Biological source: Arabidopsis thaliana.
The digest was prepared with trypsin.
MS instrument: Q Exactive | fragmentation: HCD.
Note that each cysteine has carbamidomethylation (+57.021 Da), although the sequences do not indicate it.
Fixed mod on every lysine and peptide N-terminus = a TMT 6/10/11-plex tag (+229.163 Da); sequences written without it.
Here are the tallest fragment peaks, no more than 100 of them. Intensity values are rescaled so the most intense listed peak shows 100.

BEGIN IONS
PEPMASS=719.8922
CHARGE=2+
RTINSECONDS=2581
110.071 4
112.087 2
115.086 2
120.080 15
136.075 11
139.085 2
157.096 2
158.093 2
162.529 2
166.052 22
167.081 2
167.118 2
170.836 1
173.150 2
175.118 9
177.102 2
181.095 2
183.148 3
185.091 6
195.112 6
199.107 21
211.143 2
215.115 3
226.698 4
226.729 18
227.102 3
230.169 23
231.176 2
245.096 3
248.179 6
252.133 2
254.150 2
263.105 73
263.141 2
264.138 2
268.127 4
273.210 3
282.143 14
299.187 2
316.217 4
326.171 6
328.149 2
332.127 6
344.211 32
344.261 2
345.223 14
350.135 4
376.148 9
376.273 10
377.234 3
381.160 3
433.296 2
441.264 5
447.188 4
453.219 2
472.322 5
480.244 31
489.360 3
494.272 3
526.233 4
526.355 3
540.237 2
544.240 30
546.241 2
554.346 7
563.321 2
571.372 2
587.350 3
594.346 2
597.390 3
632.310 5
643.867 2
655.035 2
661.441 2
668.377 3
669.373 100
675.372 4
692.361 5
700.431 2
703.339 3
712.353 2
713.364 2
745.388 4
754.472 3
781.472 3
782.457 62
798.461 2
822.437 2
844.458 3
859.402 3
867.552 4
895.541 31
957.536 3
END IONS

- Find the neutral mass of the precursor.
  M = (m/z − 1.00728) × 2 = 1437.770 Da.

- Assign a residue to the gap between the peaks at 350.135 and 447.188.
  The residue matching the gap of 97.053 is proline (P), residue mass 97.053.

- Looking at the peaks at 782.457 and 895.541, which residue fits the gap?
  Gap of 113.084 observed, consistent with residue mass 113.084 for leucine or isoleucine (L/I).

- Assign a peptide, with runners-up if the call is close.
  1. NPLDLLPPSPM(ox), probability 99%

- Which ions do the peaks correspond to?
  m/z 166.052: y1
m/z 263.105: y2
m/z 350.135: y3
m/z 447.188: y4
m/z 544.240: y5
m/z 344.211: b1
m/z 441.264: b2
m/z 554.346: b3
m/z 669.373: b4
m/z 782.457: b5
m/z 895.541: b6
m/z 199.107: y2-CH4SO
m/z 245.096: y2-H2O
m/z 332.127: y3-H2O
m/z 480.244: y5-CH4SO
m/z 526.233: y5-H2O
m/z 316.217: a1
m/z 526.355: a3
m/z 754.472: a5
m/z 867.552: a6
m/z 157.096: int(PS-CO)
m/z 167.081: int(PS-H2O)
m/z 167.118: int(PP-CO)
m/z 183.148: int(PL-CO)
m/z 185.091: int(PS)
m/z 195.112: int(PP)
m/z 211.143: int(PL)
m/z 264.138: int(PPS-H2O)
m/z 282.143: int(PPS)
m/z 326.171: int(PLD)
m/z 230.169: cleaved tag
m/z 231.176: cleaved tag 13C

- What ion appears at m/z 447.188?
  That's y4 at m/z 447.188, in other words the last 4 residues (PSPM), charge 1+.

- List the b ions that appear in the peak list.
  b1, b2, b3, b4, b5 and b6.

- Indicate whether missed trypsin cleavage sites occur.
  Zero.

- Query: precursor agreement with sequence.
  The computed m/z is 719.8943; the error is therefore -2.9 ppm.